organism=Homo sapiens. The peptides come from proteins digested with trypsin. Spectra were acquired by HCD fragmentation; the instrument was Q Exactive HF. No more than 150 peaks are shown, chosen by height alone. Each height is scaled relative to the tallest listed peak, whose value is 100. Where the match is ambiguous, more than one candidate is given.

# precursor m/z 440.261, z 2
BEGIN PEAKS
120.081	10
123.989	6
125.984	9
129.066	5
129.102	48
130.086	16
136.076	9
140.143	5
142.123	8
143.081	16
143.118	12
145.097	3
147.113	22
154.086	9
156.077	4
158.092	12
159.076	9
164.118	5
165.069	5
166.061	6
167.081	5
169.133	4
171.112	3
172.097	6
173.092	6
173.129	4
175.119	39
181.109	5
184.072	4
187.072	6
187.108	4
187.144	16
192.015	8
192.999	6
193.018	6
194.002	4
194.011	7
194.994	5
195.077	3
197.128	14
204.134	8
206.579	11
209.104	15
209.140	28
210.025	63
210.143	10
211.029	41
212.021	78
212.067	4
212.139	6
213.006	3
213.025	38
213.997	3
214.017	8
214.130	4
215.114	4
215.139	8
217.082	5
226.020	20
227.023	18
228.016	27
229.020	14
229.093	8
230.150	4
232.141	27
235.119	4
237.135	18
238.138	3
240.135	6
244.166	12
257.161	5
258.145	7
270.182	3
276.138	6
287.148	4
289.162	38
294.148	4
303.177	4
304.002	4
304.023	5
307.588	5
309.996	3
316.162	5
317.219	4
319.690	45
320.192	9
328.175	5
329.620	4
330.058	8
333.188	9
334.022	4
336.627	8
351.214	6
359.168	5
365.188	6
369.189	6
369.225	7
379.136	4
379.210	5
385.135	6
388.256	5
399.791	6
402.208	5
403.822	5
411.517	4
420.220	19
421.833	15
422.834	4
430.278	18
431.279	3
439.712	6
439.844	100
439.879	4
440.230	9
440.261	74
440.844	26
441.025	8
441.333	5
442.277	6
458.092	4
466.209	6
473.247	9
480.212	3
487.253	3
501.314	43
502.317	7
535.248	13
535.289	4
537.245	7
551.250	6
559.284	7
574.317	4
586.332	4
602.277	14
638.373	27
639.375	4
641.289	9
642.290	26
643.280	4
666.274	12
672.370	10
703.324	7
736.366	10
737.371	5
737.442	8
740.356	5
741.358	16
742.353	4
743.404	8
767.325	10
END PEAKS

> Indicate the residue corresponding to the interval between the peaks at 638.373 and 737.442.
With a residue mass of 99.068, valine (V) matches the gap of 99.069.

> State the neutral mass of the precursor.
878.507 Da, where the mass equals 2 times (m/z − 1.00728).

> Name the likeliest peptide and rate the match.
AAVHAGVVR
Confidence: 99%
Alternative assignments: none

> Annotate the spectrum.
| m/z | ion |
|---|---|
| 143.081 | b(2) |
| 158.092 | y(1)-NH3 |
| 175.119 | y(1) |
| 257.161 | y(2)-NH3 |
| 319.690 | y(6)²⁺ |
| 320.192 | y(6)²⁺ M+1 |
| 351.214 | a(4) |
| 369.225 | y(7)²⁺ |
| 379.210 | b(4) |
| 430.278 | y(4) |
| 431.279 | y(4) M+1 |
| 440.261 | p²⁺ |
| 501.314 | y(5) |
| 502.317 | y(5) M+1 |
| 638.373 | y(6) |
| 639.375 | y(6) M+1 |
| 737.442 | y(7) |
Likely interfering peptide: LTDADAM[+15.9949]K (2+, m/z 440.71): y(1) 147.113, b(2) 215.139, y(2) 294.148, y(3) 365.188, y(4) 480.212, y(5) 551.250, y(6) 666.274, y(7) 767.325